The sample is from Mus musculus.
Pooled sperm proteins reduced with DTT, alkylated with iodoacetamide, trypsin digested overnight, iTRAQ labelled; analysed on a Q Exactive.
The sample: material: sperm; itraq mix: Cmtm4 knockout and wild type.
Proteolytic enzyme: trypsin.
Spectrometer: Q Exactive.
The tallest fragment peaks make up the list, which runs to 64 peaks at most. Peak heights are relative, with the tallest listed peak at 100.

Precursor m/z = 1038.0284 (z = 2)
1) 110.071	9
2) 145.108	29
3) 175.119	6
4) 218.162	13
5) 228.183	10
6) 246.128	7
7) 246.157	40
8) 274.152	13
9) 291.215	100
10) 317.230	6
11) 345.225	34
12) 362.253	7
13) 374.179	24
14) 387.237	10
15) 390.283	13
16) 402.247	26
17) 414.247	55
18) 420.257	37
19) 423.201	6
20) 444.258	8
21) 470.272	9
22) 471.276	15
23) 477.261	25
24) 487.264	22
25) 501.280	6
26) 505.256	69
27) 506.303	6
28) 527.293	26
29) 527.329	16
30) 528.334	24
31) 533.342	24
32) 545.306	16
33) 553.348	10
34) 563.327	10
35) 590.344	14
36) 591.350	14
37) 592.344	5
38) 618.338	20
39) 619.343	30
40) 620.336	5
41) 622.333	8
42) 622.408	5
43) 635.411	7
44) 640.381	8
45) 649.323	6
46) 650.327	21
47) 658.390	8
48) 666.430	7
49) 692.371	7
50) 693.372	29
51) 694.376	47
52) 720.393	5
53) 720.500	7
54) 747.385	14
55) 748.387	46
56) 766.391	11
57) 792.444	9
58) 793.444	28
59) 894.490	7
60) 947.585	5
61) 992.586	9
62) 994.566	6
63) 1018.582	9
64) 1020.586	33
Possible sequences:
- [+144.1021]-ELGTLHTEETQEGSQK[+144.1021], probability 99%
Modified residues: an iTRAQ 4-plex tag on the N-terminus and an iTRAQ 4-plex tag on K16 | Share of listed intensity explained: 27% | Cleavages seen: 9 of 15 | Neutral mass: 2074.042 Da
Fragment annotation: 291.215 -> y1, 506.303 -> y3, 563.327 -> y4, 692.371 -> y5, 274.152 -> b1, 387.237 -> b2, 444.258 -> b3, 545.306 -> b4, 658.390 -> b5, 402.247 -> y2-NH3, 527.293 -> b4-H2O, 640.381 -> b5-H2O, 246.157 -> a1, 110.071 -> imm H, 145.108 -> whole tag